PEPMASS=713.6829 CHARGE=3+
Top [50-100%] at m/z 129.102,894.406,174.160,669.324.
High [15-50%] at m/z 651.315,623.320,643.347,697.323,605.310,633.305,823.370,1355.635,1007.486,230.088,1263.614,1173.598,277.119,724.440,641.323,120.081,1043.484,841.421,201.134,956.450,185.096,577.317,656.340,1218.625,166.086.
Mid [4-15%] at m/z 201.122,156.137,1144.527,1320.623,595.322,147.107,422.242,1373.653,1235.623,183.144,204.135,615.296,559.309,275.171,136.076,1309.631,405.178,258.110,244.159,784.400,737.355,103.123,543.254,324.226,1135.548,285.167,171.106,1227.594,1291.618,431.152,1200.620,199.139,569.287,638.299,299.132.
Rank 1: DNNSPIILQTSN(deam)GGAAYFAGK
Posterior probability: 99%
Competing matches: -
PTMs: deamidation on N12; Intensity explained: 24%; Backbone bonds with an ion: 10 of 20; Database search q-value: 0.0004; Order not shown by the fragments: D1-S4, P5-Q9, G14-A15, A16-Y17, G20-K21
Identified fragments:
204.135 y2
275.171 y3
422.242 y4
656.340 y6
784.400 y8
841.421 y9
956.450 y10
1043.484 y11
1144.527 y12
431.152 b4
1355.635 b13
129.102 y1-H2O
737.355 b7-NH3
120.081 Imm-F
136.076 Imm-Y

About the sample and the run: Protein digestion was performed with trypsin.